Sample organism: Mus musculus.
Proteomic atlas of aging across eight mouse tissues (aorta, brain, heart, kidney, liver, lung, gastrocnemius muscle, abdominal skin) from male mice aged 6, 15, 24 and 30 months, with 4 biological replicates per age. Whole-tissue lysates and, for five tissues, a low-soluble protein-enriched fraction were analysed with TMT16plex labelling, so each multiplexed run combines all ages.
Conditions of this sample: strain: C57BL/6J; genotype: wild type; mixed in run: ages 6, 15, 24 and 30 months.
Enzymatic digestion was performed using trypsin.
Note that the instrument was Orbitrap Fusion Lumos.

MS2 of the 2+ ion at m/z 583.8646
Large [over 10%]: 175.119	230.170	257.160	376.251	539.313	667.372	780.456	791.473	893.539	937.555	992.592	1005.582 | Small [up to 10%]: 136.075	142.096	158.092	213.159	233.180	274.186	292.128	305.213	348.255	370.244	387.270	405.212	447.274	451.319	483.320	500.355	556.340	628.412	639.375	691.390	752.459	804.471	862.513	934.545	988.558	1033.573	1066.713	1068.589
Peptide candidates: {"[TMTpro]-AYQILVR": "high, 99%"}
Mods: a TMTpro tag on the N-terminus | Elemental formula: C48[13C]7H92N12[15N]2O13 | Precursor error: +0.2 ppm | Explained intensity: 63% | Cleavages seen: 6 of 6 | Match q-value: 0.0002 | From protein: Hexokinase-2 (Hk2, O08528) | Taxon: Mus musculus
Peak assignments:
m/z 667.372: b3
m/z 175.119: y1
m/z 780.456: b4
m/z 893.539: b5
m/z 376.251: b1
m/z 539.313: b2
m/z 791.473: y6
m/z 257.160: y2-17
m/z 158.092: y1-17
m/z 387.270: y3
m/z 370.244: y3-17
m/z 752.459: a4
m/z 305.213: whole tag
m/z 292.128: int YQ
m/z 274.186: y2
m/z 405.212: int YQI
m/z 628.412: y5
m/z 500.355: y4
m/z 639.375: a3
m/z 213.159: int LV
m/z 136.075: immonium Y
m/z 348.255: a1